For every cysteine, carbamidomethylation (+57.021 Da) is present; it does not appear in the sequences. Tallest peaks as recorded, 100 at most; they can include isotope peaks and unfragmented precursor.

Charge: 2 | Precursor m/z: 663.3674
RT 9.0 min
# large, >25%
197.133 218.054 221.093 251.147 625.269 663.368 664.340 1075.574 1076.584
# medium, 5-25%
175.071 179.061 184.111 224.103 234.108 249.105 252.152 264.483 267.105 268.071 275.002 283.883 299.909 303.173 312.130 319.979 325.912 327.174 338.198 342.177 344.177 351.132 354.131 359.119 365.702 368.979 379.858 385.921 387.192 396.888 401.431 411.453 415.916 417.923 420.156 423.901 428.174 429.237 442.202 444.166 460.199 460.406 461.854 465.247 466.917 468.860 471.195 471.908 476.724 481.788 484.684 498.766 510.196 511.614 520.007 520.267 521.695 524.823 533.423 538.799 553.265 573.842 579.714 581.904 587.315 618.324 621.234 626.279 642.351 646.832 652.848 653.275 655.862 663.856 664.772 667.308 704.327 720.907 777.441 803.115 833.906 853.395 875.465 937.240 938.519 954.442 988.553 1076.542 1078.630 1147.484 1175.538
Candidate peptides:
* HISKEDILSQR, 0.80
Measured neutral mass: 1324.720 Da
Peak identities: 251.15 b2, 252.15 b2+i, 303.17 y2, 988.55 y8, 1075.57 y9, 1076.58 y9+i

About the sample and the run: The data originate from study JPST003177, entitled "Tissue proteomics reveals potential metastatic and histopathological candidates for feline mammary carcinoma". Proteins were digested with trypsin.